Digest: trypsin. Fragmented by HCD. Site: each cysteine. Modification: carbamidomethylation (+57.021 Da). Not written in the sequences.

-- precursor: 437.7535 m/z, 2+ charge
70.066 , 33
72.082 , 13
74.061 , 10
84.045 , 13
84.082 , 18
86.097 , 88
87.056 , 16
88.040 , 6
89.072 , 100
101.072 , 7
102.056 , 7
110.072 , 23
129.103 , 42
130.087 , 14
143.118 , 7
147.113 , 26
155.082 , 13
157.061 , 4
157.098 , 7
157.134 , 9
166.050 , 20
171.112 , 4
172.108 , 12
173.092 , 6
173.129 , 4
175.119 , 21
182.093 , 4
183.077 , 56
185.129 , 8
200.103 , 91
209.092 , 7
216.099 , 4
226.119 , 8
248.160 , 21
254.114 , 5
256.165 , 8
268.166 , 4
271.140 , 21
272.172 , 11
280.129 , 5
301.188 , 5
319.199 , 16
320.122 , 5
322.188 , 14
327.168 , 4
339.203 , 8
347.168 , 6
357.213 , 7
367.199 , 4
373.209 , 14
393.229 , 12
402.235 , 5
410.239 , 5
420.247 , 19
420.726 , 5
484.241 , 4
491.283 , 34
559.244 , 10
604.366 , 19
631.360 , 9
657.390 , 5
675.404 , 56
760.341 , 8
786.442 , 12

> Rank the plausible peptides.
AQAIATATK [99%]

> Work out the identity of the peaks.
147.113 is y1; 248.160 is y2; 319.199 is y3; 420.247 is y4; 491.283 is y5; 604.366 is y6; 675.404 is y7; 402.235 is y8²⁺; 200.103 is b2; 271.140 is b3; 129.103 is y1-H2O; 130.087 is y1-NH3; 301.188 is y3-H2O; 657.390 is y7-H2O; 786.442 is y8-NH3; 393.229 is y8-H2O²⁺; 182.093 is b2-H2O; 183.077 is b2-NH3; 254.114 is b3-NH3; 367.199 is b4-NH3; 172.108 is a2; 155.082 is int AT-H2O; 157.134 is int AI-CO; 173.092 is int AT; 185.129 is int AI; 256.165 is int AIA; 357.213 is int AIAT; 74.061 is imm T; 84.045 is imm Q-NH3; 84.082 is imm K-NH3; 86.097 is imm L/I; 101.072 is imm Q